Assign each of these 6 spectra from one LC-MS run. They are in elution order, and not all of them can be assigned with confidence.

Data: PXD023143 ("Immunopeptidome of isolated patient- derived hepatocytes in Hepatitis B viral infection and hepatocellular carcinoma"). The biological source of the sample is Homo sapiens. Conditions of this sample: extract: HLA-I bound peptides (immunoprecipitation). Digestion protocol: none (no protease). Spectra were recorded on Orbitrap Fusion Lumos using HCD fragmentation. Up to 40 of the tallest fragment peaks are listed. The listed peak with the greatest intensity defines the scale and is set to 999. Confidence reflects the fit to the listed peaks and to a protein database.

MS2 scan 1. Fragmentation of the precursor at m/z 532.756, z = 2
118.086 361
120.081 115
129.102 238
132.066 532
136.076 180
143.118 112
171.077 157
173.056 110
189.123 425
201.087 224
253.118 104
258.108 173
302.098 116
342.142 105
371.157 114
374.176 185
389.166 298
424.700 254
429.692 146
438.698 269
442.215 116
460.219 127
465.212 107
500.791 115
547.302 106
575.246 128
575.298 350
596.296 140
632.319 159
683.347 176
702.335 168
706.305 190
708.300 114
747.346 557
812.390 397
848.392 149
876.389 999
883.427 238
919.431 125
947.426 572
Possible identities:
- TRM(ox)GIGDEAV (prob. 90%)
Stretches of unproven order: T1-I5
Peak labels: b8 876.389, b9 947.426, b7 747.346, y2 189.123, b8-64 812.390, y1 118.086, b5 575.298, b8(2+) 438.698, b9-64 883.427, internal EA 201.087, b7(2+) 374.176, b7-64 683.347, b6 632.319, a8 848.392, b8-18(2+) 429.692, a9 919.431, internal GDE 302.098, internal GD 173.056, b9-18(2+) 465.212, a5 547.302

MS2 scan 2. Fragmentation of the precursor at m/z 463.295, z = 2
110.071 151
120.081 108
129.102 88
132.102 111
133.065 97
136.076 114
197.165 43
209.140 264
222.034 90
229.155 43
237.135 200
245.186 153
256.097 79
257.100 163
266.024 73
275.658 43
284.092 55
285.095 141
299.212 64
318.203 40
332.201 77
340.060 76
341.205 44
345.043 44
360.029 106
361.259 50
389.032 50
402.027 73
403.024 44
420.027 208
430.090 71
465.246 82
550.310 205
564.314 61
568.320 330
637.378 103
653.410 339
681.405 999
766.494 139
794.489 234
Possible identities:
- APRAATIIL (prob. 60%)
- ARAPATLLL (prob. 10%)
- something else (prob. 30%)
Another sequence also explains some of the peaks.
Peak labels for the first candidate: b7 681.405, a7 653.410, b6 568.320, b8 794.489, b6-18 550.310, y2 245.186, a8 766.494, y1 132.102, b7-18(2+) 332.201, b7(2+) 341.205, b6-18(2+) 275.658

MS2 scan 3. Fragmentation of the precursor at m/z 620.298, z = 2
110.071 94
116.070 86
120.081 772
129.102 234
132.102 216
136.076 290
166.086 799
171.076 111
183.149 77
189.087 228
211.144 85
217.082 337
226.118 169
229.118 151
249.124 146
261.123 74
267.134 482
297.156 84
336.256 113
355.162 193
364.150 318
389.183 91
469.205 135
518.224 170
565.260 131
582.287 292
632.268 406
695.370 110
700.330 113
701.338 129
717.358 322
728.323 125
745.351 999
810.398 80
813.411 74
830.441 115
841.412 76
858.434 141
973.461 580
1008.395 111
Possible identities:
- YPQENIIDTF (prob. 98%)
Stretches of unproven order: Y1-P2
Peak labels: b6 745.351, y1 166.086, immonium F 120.081, b8 973.461, y2 267.134, b5 632.268, internal DT 217.082, a6 717.358, y3-18 364.150, internal PQENI 582.287, immonium Y 136.076, internal DT-28 189.087, internal PQE 355.162, b4 518.224, internal PQ 226.118, internal ID 229.118, y2-18 249.124, b7 858.434, internal PQEN 469.205, b6-17 728.323, a7 830.441, internal PQENII 695.370, b3 389.183, b7-17 841.412, b2 261.123

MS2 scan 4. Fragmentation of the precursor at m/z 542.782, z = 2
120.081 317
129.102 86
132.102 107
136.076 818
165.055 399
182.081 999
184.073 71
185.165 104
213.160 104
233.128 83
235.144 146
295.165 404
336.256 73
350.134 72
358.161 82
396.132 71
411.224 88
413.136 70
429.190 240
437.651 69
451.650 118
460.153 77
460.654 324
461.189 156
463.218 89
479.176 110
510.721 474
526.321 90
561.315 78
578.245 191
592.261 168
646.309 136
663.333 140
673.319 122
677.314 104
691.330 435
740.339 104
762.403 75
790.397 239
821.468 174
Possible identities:
- LGYEEVVLY (prob. 95%)
Stretches of unproven order: L1-E4
Peak labels: y1 182.081, immonium Y 136.076, b6 691.330, y2 295.165, b7 790.397, b5 592.261, a6 663.333, b6-18 673.319, internal GYEE 479.176, internal VL 213.160, internal VL-28 185.165, b4 463.218, internal EEV 358.161, a7 762.403, internal GYE 350.134

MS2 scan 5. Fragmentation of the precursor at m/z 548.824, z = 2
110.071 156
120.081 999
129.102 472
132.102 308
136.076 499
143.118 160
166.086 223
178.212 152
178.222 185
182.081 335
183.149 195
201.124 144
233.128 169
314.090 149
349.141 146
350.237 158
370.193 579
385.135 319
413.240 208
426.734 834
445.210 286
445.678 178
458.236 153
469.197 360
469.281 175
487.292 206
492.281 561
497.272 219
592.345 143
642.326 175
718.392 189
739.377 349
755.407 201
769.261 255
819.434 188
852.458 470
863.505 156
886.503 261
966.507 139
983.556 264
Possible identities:
- LPYLIHDIL (prob. 95%)
Stretches of unproven order: Y3-L4, H6-D7
Peak labels: b7(2+) 426.734, y8(2+) 492.281, immonium Y 136.076, b7 852.458, internal PYLIHD 739.377, y1 132.102, y8 983.556, y7 886.503, y4 497.272, b4 487.292, a2 183.149, b4-18 469.281, immonium H 110.071, y5-18 592.345

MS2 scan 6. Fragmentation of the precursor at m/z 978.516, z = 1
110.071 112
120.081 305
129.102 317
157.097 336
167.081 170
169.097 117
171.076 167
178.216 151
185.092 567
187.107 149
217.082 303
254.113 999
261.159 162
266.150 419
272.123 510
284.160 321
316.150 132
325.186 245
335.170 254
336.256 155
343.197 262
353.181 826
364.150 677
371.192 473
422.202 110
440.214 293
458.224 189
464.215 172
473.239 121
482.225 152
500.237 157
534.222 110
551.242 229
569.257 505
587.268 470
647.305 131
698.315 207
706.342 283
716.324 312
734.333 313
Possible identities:
- SPSVSEFLL (prob. 95%)
Stretches of unproven order: S1-P2
Peak labels: b4-18 353.181, internal SEF 364.150, b2 185.092, b3 272.123, b6-18 569.257, b4 371.192, b6 587.268, internal PSV-18 266.150, a2 157.097, internal PSV 284.160, b7 734.333, b7-18 716.324, immonium F 120.081, internal SE 217.082, b5-18 440.214, a7 706.342, a4 343.197, b5 458.224, internal FL 261.159, internal PSVSE 500.237, internal SV 187.107, internal VSE 316.150, internal PSVSEF 647.305, internal SV-18 169.097